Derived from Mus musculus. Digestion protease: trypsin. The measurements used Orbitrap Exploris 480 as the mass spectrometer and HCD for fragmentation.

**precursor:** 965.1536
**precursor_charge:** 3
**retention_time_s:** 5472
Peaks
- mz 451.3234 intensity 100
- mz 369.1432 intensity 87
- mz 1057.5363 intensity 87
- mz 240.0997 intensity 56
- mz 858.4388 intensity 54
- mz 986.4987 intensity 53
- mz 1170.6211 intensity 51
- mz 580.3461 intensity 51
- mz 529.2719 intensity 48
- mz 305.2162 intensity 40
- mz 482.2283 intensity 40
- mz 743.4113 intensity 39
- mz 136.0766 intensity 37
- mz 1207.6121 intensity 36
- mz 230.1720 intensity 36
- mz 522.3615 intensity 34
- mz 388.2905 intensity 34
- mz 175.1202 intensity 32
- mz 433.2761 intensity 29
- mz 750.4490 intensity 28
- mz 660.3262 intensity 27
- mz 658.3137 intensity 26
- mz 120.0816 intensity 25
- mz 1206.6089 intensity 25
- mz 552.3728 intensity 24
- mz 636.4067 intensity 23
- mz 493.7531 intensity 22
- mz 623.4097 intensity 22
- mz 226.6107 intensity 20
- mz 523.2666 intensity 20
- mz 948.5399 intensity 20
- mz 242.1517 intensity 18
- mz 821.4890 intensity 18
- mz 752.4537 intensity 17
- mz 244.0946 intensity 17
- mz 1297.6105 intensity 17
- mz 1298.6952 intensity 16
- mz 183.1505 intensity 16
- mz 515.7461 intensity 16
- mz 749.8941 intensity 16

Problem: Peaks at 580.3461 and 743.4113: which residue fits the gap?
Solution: Observed difference: 163.0652. Matching residue: tyrosine (Y). Residue mass: 163.0633.

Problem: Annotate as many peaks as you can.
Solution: [(451.3234, "y1 +K[TMTpro]"), (522.3615, "y2 +A"), (636.4067, "y3 +N"), (750.4490, "y4 +N"), (821.4890, "y5 +A"), (1297.6105, "y9"), (433.2761, "b1 +[TMTpro]-Q"), (580.3461, "b2 +F"), (743.4113, "b3 +Y"), (858.4388, "b4 +D"), (986.4987, "b5 +Q"), (1057.5363, "b6 +A"), (1170.6211, "b7 +L"), (242.1517, "int(LQ)"), (244.0946, "int(DQ)"), (120.0816, "imm F"), (136.0766, "imm Y"), (305.2162, "cleaved tag")]

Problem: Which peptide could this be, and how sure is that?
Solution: [TMTpro]-QFYDQALQQAVMDDDANNAK[TMTpro] 99%

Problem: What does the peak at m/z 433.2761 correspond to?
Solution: For m/z 433.2761, the assignment is b1: the first residue (Q), charge 1+.

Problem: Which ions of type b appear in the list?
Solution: b1, b2, b3, b4, b5, b6 and b7.

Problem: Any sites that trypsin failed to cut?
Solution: Zero missed sites.